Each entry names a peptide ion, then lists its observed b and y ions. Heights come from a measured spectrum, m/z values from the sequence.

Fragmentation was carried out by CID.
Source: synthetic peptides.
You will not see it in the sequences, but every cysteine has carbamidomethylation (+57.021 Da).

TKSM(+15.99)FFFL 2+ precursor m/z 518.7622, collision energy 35
230.150 24 b2
279.170 61 y2
317.182 2 b3
379.681 5 b6++
426.239 15 y3
453.215 70 b7++
464.217 20 b4
468.238 2 y7++
573.307 13 y4
611.286 25 b5
720.343 2 y5
758.354 81 b6
807.375 47 y6
905.423 100 b7
935.470 1 y7

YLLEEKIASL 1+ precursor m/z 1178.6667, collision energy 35
390.239 2 b3
519.281 5 b4
531.350 5 y5
648.324 16 b5
660.393 5 y6
776.419 20 b6
789.435 3 y7
889.503 100 b7
902.519 4 y8
960.540 93 b8
1047.572 67 b9

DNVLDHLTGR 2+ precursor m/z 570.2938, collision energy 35
175.119 4 y1
230.077 72 b2
232.140 12 y2
292.169 10 y5++
329.146 52 b3
333.188 32 y3
349.683 4 y6++
406.225 23 y7++
442.230 7 b4
446.272 30 y4
454.727 2 b8++
455.759 39 y8++
512.780 99 y9++
557.257 9 b5
583.331 72 y5
694.315 12 b6
698.358 96 y6
807.400 20 b7
811.442 100 y7
908.447 7 b8
910.510 12 y8
965.469 3 b9

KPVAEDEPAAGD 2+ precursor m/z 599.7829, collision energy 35
191.066 19 y2
226.155 5 b2
262.103 22 y3
325.223 7 b3
333.140 3 y4
396.261 9 b4
430.193 69 y5
433.716 3 b8++
469.235 15 b9++
504.753 100 b10++
525.303 17 b5
533.264 63 b11++
559.236 8 y6
640.330 20 b6
674.263 7 y7
769.373 80 b7
803.305 8 y8
866.425 6 b8
874.342 9 y9
937.463 79 b9
973.411 4 y10
1008.500 83 b10
1065.521 4 b11
1070.464 2 y11

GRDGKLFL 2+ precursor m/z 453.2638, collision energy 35
132.102 1 y1
214.130 2 b2
257.640 1 b5++
260.678 11 y4++
279.170 35 y2
314.182 7 b6++
329.157 6 b3
386.178 3 b4
387.716 100 b7++
392.254 3 y3
424.753 6 y7++
514.273 29 b5
577.371 5 y5
627.357 43 b6
692.398 3 y6
774.426 3 b7

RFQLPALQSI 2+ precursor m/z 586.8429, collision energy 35
219.134 27 y2
304.177 1 b2
347.193 15 y3
357.208 3 b6++
413.750 14 b7++
432.235 9 b3
460.277 8 y4
477.780 22 b8++
521.296 100 b9++
531.314 1 y5
545.319 63 b4
628.366 53 y6
642.372 2 b5
713.409 16 b6
741.451 9 y7
826.493 36 b7
869.509 1 y8
954.552 61 b8
1041.584 4 b9